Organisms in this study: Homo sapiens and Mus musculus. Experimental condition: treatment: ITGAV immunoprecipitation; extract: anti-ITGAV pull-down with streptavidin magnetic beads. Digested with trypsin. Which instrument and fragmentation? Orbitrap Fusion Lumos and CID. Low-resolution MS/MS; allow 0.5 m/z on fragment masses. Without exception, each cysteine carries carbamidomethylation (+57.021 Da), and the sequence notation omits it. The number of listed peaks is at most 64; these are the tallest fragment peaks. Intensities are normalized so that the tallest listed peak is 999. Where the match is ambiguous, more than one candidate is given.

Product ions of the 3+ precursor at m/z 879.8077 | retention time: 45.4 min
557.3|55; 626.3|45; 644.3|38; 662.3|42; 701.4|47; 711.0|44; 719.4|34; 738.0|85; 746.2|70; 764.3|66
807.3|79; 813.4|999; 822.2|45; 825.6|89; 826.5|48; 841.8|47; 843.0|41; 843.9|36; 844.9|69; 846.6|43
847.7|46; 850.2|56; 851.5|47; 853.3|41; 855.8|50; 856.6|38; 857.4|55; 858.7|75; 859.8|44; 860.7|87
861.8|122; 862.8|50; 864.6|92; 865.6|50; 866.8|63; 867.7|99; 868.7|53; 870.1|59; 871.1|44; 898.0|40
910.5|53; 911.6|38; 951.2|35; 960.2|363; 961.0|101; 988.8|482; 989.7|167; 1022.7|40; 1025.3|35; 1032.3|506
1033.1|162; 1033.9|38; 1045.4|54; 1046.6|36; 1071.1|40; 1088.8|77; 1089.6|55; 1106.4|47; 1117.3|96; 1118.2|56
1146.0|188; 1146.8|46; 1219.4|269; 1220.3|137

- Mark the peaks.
  813.4 is y9 | 910.5 is y10 +P | 711.0 is y15++ | 825.6 is y17++ +TQ | 960.2 is y20++ +PAT | 988.8 is y21++ +G | 1032.3 is y22++ +S | 1117.3 is y24++ +GL | 1146.0 is y25++ +G | 1219.4 is y26++ +F | 662.3 is b7 | 719.4 is b8 +G | 864.6 is b18++ | 557.3 is b6-H2O

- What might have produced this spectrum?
  TVFGGLSGPATTQRPGLSPALGGPGVSR - near certain, 99%

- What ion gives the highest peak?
  m/z 813.4 is identified as y9, representing the last 9 residues (ALGGPGVSR), charge 1+.

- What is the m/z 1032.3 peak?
  mz=1032.3; ion=y22++; description=the last 22 residues (SGPATTQRPGLSPALGGPGVSR), charge 2+

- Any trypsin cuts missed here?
  None were missed.

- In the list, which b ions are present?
  b7, b8 and b18.